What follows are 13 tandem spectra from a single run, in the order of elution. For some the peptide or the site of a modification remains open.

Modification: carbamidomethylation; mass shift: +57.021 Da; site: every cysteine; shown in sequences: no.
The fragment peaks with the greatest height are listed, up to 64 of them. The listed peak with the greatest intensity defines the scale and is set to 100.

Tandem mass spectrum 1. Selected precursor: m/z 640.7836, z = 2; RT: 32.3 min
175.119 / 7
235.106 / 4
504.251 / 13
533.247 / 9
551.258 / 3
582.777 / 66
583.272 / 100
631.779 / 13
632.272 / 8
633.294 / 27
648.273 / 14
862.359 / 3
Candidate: DFRNN[Deamidated]EGGQSR 98%
Error: -1.2 ppm; Bond coverage: 6 of 10; Precursor neutral mass: 1279.553 Da; Order not shown by the fragments: F2-R3, G7-S10
Fragment ions: {"583.272": "y10++", "633.294": "y6", "648.273": "b5", "631.779": "precursor-H2O++", "504.251": "y5", "533.247": "b4", "632.272": "precursor-NH3++", "175.119": "y1", "235.106": "a2", "862.359": "y8"}

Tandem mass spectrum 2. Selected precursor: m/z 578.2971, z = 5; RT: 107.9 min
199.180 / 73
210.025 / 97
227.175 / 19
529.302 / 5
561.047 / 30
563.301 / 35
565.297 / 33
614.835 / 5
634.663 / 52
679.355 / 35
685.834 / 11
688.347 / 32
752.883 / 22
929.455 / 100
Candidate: HHRPPYLVEVEYPRQPAEPTDEVK isolated at M+1 40%; alternatively HHRPPYLVEVEYPREPAEPTDEVK 20%
Precursor neutral mass: 2886.449 Da (M+1 peak)
Fragment ions, assuming the first: {"634.663": "b15+++", "679.355": "b11++", "565.297": "b9++", "688.347": "y6", "614.835": "b10++"}

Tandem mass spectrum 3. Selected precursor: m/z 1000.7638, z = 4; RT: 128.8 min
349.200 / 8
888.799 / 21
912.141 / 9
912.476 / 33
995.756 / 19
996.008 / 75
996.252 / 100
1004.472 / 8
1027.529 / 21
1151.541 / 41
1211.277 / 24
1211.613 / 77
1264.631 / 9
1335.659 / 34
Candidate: HTKPNPMAGVQGGIVEKEAPLHASNVAIFNGETNKADR isolated at M+2 55%
Precursor neutral mass: 3999.026 Da (M+2 peak)
Fragment ions: {"996.252": "precursor-NH3++++ isotope", "1211.613": "y35+++ isotope", "996.008": "precursor-NH3++++", "1151.541": "y10", "1335.659": "y12", "912.476": "b27+++ isotope", "1211.277": "y35+++", "1027.529": "y19++", "995.756": "precursor-H2O++++", "912.141": "b27+++", "1264.631": "y11", "1004.472": "y9", "349.200": "b3-H2O"}

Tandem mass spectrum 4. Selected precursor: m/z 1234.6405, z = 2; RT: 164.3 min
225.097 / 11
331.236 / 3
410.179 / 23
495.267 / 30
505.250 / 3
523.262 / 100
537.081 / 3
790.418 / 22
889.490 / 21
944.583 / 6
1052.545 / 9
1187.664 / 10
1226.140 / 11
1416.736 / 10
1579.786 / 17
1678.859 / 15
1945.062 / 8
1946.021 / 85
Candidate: HSANIPAVVYGGN[Deamidated]QDAQSLTILAK 85%
Error: -1.7 ppm; Bond coverage: 9 of 23; Precursor neutral mass: 2467.266 Da; Order not shown by the fragments: H1-S2, A3-N4, P6-V8, G11-N13, Q14-D15, A16-I21, L22-K24
Fragment ions: {"523.262": "b5", "1946.021": "y19", "495.267": "a5", "410.179": "b4", "790.418": "b8", "889.490": "b9", "1579.786": "y15", "1678.859": "y16", "225.097": "b2", "1226.140": "precursor-NH3++", "1187.664": "y11", "1416.736": "y14", "1052.545": "b10", "944.583": "y9", "331.236": "y3", "505.250": "b5-H2O"}

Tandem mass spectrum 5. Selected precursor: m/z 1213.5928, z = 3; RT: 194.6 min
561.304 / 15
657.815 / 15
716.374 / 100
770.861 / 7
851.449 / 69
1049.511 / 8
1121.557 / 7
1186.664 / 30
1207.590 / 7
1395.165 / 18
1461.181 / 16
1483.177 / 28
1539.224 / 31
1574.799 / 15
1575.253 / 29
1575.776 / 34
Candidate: IYGGGILSSPKETVYSLSDEPEHQAFDPIEAMR isolated at M+2 50%; alternatively IYGGGILSSPKETVYSLSDEPEHQAFDPLEAMR isolated at M+2 10%
Precursor neutral mass: 3637.757 Da (M+2 peak)
Fragment ions, assuming the first: {"716.374": "y6", "1395.165": "y24++", "1461.181": "b27++", "561.304": "b6", "657.815": "y11++", "1049.511": "y9", "770.861": "y13++"}

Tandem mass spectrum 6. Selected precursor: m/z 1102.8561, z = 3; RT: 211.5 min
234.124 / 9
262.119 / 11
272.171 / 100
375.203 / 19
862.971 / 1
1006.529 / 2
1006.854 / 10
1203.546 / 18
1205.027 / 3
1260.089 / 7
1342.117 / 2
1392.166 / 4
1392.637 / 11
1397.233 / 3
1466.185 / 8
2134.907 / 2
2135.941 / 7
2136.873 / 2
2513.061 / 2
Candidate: NFLFTYLGQANGEFTQRPDAQMPAGYDPR isolated at M+2 60%
Precursor neutral mass: 3305.546 Da (M+2 peak)
Fragment ions: {"272.171": "y2", "375.203": "b3", "1203.546": "y22++", "262.119": "b2", "234.124": "a2", "1260.089": "y23++"}

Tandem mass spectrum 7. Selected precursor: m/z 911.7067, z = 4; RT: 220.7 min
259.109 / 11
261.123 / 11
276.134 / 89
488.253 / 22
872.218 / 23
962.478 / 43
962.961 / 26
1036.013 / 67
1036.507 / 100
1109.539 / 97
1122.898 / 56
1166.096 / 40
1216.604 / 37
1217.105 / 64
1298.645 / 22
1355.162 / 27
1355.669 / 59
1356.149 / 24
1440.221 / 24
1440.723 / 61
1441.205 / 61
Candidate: FQPYAGVGINYTLFFDEDLSSARKEQGFSNLK isolated at M+2 90%
Bond coverage: 8 of 31; Precursor neutral mass: 3642.798 Da (M+2 peak); Order not shown by the fragments: F1-Q2, P3-V7, G8-I9, N10-Y11, D16-K32
Fragment ions: {"1036.507": "y18++ isotope", "1109.539": "y19++", "276.134": "b2", "1036.013": "y18++", "1217.105": "y21++ isotope", "1440.723": "y25++ isotope", "1355.669": "y23++ isotope", "1122.898": "y30+++", "962.478": "y17++", "1166.096": "y20++", "1216.604": "y21++", "1355.162": "y23++", "1440.221": "y25++", "488.253": "internal PYAGV", "261.123": "internal PY", "259.109": "b2-NH3"}

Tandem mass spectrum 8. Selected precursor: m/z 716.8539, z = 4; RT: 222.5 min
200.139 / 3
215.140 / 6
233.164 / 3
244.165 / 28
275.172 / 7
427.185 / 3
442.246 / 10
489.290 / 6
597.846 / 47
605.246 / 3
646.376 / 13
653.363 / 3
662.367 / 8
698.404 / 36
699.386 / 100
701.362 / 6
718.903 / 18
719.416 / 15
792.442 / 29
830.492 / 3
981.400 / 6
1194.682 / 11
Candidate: IECHYFMNNAFLEPDQLIRDLPK isolated at M+1 90%
Bond coverage: 7 of 22; Precursor neutral mass: 2863.386 Da (M+1 peak); Order not shown by the fragments: I1-M7, P14-L21, P22-K23
Fragment ions: {"597.846": "y10++", "792.442": "y13++", "244.165": "y2", "718.903": "y12++", "1194.682": "y10", "662.367": "y11++", "215.140": "a2", "981.400": "b7", "653.363": "y11-H2O++", "605.246": "b9++"}

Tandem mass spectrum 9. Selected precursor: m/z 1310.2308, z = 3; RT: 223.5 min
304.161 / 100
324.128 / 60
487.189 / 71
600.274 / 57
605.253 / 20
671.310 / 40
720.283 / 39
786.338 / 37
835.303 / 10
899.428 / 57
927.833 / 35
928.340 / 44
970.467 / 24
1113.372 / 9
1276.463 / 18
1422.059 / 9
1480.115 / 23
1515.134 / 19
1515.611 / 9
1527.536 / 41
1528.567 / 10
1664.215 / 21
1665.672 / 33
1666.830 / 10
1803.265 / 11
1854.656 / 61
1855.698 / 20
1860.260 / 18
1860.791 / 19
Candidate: AHDYIADLADQLNLIEYNPDDGGHYYDDDEGDER isolated at M+2 65%; alternatively AHDYIADLADQLNLIEYN[Deamidated]PDDGGHYYDDDEGDER isolated at M+1 25%
Precursor neutral mass: 3927.671 Da (M+2 peak)
Fragment ions, assuming the first: {"304.161": "y2", "487.189": "b4", "1854.656": "y16", "324.128": "b3", "600.274": "b5", "899.428": "b8", "928.340": "y16++ isotope", "1527.536": "y13", "671.310": "b6", "720.283": "y6", "786.338": "b7", "927.833": "y16++", "970.467": "b9", "1664.215": "y29++", "605.253": "y5", "1276.463": "y10", "1803.265": "b32-H2O++", "835.303": "y7", "1666.830": "b15"}

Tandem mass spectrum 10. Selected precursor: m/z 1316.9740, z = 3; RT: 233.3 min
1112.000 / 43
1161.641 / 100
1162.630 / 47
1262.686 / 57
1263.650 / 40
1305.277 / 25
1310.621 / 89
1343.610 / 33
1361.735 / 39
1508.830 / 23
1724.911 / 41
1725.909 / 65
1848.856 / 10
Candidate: NHFQSLQQHWDANEMDKISEFVTPQMLEFLKR isolated at M+2 50%
Precursor neutral mass: 3947.900 Da (M+2 peak)
Fragment ions: {"1161.641": "y9", "1310.621": "precursor-NH3+++", "1725.909": "y14 isotope", "1262.686": "y10", "1112.000": "b18++", "1724.911": "y14", "1263.650": "y21++", "1361.735": "y11", "1508.830": "y12"}

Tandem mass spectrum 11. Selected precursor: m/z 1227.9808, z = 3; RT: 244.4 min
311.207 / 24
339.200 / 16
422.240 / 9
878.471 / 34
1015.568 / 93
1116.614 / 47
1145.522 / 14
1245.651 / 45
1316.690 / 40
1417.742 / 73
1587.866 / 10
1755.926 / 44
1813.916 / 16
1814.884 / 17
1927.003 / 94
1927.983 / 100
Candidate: GTVLNLALGFSHPVDYELPAGITAETPSQ[Deamidated]TDILIK 50%
Precursor neutral mass: 3680.921 Da
Fragment ions: {"1927.003": "b18", "1015.568": "y9", "1417.742": "y13", "1116.614": "y10", "1245.651": "y11", "1755.926": "y17", "1316.690": "y12", "878.471": "y17++", "1813.916": "b17", "339.200": "internal LPAG", "1587.866": "y15"}

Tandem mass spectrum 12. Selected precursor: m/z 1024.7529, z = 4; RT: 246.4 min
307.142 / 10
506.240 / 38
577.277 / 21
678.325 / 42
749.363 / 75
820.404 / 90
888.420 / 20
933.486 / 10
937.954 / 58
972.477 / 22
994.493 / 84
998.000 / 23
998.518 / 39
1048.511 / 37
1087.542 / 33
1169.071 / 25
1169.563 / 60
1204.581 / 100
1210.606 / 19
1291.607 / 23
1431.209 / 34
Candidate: LGAHRDGLPESVNDADQVIWYAPANLGWDLAATAAQCK isolated at M+2 85%; alternatively LGAHRDGLPESVNDADQVIWYAPAN[Deamidated]LGWDLAATAAQCK isolated at M+1 5%
Bond coverage: 15 of 37; Precursor neutral mass: 4094.982 Da (M+2 peak); Order not shown by the fragments: L1-Q17, P23-L26, G27-W28, A35-Q36, C37-K38
Fragment ions, assuming the first: {"1204.581": "b22++", "820.404": "y8", "994.493": "b19++", "749.363": "y7", "1169.563": "b21++ isotope", "937.954": "b18++", "678.325": "y6", "506.240": "y4", "1048.511": "y10", "1087.542": "b20++", "1169.071": "b21++", "1291.607": "y12", "577.277": "y5", "888.420": "b17++", "307.142": "y2", "933.486": "y9"}

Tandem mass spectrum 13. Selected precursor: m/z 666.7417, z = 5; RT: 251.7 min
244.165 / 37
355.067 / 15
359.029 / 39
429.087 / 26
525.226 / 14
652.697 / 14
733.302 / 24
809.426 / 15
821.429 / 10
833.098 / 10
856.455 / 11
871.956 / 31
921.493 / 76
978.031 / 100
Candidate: GMGGAMDLVAGADNIIVTMTHASKDGESKLLPK isolated at M+2 60%
Precursor neutral mass: 3328.672 Da (M+2 peak)
Fragment ions: {"978.031": "y18++", "921.493": "y17++", "244.165": "y2", "871.956": "y16++", "733.302": "b8", "821.429": "y15++"}

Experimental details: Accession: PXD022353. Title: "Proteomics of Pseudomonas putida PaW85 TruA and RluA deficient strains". The sample derives from Pseudomonas putida KT2440. Sample details: strain: PaW85 (KT2440 isogenic); material: whole cells; genotype: truA deletion; medium: M9 glucose + casamino acids; time: mid-log phase. Digestion was done with trypsin. Acquisition was done on LTQ Orbitrap XL.